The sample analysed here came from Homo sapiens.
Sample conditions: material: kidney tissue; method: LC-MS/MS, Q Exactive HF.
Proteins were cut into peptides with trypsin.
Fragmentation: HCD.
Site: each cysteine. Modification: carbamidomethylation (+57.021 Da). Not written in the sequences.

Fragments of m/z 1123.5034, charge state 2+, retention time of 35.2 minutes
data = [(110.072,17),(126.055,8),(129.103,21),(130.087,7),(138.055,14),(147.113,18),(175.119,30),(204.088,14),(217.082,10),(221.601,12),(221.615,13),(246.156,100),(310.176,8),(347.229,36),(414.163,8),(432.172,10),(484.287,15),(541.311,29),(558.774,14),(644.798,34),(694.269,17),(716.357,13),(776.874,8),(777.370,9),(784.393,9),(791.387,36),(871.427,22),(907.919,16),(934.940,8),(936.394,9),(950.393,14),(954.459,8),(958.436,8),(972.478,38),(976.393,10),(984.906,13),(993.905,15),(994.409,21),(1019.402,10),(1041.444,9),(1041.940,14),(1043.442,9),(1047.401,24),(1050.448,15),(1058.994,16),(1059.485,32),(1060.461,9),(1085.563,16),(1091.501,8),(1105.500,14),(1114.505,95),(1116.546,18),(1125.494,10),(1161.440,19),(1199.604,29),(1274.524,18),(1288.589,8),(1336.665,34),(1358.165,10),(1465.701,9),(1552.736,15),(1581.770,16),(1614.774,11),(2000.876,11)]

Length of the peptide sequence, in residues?
Peptide length = 21 residues.

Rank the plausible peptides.
AGSSEFDSEHNLTSNEGHSLK
Probability: 99%
Also possible: none

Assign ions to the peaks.
110.072 = Imm-H; 129.103 = y1-H2O+; 130.087 = y1-NH3+; 147.113 = y1+; 217.082 = internal SE; 347.229 = y3+; 414.163 = b5-H2O+; 432.172 = b5+; 484.287 = y4+; 541.311 = y5+; 694.269 = b7+; 776.874 = y14++; 777.370 = y14++ isotope; 784.393 = y7+; 871.427 = y8+; 907.919 = y16++; 950.393 = b18++; 954.459 = y9-H2O+; 972.478 = y9+; 984.906 = b19-H2O++; 993.905 = b19++; 994.409 = b19++ isotope; 1019.402 = a10+; 1041.444 = b20-H2O++; 1041.940 = b20-NH3++; 1047.401 = b10+; 1050.448 = b20++; 1059.485 = y19++; 1085.563 = y10+; 1114.505 = prec-H2O++; 1161.440 = b11+; 1199.604 = y11+; 1274.524 = b12+; 1336.665 = y12+; 1465.701 = y13+; 1552.736 = y14+

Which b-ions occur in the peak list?
b5, b7, b10, b11, b12, b18, b19 and b20.